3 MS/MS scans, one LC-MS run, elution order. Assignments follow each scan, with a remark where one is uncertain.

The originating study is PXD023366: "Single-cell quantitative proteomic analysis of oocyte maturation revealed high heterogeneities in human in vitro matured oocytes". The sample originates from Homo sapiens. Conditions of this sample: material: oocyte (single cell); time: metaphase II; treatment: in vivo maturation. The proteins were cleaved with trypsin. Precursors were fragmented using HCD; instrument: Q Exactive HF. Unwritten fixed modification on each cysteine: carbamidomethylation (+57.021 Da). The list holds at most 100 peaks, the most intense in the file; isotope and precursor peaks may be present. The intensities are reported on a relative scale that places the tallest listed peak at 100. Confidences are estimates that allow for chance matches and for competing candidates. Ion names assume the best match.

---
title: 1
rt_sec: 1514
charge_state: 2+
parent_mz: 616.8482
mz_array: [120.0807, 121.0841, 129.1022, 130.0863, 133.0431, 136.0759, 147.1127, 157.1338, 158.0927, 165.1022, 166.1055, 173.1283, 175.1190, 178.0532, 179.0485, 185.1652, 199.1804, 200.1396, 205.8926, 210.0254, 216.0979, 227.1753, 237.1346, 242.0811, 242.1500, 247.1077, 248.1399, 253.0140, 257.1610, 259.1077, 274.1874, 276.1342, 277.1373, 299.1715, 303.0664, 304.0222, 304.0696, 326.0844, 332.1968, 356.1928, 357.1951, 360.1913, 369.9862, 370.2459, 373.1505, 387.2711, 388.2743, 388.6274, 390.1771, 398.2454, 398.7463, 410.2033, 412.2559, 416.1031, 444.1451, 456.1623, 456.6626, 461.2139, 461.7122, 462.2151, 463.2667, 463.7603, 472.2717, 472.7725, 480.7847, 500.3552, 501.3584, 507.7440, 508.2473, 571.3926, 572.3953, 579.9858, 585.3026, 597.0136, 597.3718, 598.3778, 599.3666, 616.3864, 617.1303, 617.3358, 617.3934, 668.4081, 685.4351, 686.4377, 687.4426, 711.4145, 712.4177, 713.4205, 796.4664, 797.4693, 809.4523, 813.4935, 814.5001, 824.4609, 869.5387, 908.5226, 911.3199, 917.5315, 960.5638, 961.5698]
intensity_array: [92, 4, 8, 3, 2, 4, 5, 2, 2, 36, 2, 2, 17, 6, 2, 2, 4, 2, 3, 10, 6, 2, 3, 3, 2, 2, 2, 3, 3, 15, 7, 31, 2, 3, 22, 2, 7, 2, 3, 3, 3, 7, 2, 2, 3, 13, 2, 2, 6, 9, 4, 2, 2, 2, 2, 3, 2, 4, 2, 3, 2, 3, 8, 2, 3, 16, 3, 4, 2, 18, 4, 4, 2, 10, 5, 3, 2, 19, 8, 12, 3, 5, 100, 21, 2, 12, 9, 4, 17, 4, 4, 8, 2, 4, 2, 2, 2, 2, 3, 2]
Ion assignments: none
Matches: not identified

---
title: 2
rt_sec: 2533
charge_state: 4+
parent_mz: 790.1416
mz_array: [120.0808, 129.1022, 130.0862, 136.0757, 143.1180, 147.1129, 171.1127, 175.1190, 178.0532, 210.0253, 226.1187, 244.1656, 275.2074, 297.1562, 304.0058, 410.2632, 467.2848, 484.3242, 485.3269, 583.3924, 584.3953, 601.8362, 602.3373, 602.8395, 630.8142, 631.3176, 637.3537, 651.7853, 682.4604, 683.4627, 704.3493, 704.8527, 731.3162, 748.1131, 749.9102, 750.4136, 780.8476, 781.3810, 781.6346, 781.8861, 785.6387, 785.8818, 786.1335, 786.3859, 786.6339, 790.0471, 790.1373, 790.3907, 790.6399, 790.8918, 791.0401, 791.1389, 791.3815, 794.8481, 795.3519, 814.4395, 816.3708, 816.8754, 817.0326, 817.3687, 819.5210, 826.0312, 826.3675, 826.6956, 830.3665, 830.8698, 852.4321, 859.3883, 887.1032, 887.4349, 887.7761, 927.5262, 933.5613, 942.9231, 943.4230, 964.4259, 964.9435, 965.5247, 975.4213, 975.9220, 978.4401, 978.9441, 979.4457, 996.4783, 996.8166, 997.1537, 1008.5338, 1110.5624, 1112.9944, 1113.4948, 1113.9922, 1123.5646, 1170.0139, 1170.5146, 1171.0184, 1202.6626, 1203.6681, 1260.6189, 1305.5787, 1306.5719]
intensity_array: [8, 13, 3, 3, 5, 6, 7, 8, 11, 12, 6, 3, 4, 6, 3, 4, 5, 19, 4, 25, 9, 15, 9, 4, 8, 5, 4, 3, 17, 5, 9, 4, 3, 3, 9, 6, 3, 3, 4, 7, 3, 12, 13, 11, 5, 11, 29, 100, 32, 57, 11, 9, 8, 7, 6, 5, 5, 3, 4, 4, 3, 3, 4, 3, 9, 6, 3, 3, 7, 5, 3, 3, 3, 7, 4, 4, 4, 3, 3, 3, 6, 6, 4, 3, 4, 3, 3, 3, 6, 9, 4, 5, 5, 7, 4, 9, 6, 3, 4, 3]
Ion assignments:
p^4 13C: 790.3907
p^4 13C3: 790.8918
p^4 13C2: 790.6399
p^4: 790.1373
y5: 583.3924
y4: 484.3242
y6: 682.4604
y11^2: 601.8362
p-17^4 13C: 786.1335
p-17^4: 785.8818
p-17^4 13C2: 786.3859
y11^2 13C: 602.3373
y11: 1202.6626
y5 13C: 584.3953
y14^2: 749.9102
y1: 175.1190
b2: 171.1127
y26^3: 887.1032
y14^2 13C: 750.4136
y11 13C: 1203.6681
internal APG: 226.1187
b4-18: 297.1562
y8^2: 467.2848
a2: 143.1180
p-17^4 13C3: 786.6339
y26^3 13C: 887.4349
y6 13C: 683.4627
y4 13C: 485.3269
y30^3 13C: 996.8166
y7^2: 410.2632
y11^2 13C2: 602.8395
y12^2: 637.3537
p-18^4: 785.6387
y7: 819.5210
y8: 933.5613
y26^3 13C2: 887.7761
y30^3 13C2: 997.1537
y30^3: 996.4783
Matches:
- VASGPSPGEGISPQSAQAPQAPGDNHVVPVLR with a calcium ion in place of two protons (+37.947 Da); the site is not settled - 40%

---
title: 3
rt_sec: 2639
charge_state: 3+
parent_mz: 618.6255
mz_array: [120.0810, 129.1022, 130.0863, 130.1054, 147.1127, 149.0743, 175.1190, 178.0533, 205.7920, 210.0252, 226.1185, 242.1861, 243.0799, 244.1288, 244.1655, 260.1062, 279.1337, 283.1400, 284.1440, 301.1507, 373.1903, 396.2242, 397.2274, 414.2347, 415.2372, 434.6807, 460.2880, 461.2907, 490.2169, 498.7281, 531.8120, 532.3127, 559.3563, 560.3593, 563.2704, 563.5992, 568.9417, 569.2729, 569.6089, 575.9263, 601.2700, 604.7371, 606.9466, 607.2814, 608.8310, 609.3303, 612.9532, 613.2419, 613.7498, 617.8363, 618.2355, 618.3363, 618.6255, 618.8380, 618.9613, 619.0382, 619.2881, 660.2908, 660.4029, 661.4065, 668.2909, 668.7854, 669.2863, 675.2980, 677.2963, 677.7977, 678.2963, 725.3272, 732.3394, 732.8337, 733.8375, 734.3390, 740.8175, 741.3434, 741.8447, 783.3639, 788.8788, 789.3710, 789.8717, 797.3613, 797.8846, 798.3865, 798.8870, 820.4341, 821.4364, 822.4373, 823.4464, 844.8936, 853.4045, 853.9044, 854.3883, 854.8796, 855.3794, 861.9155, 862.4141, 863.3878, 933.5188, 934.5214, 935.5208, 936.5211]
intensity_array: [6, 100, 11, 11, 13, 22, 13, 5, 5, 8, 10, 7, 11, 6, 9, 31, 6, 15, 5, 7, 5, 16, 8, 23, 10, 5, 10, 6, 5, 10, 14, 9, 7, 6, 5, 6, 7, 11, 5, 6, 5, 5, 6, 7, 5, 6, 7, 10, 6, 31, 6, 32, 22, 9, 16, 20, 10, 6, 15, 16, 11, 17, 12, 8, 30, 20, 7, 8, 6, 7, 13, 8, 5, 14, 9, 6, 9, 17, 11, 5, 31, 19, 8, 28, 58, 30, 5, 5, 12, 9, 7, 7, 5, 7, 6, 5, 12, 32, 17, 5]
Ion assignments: none
Matches: no peptide assigned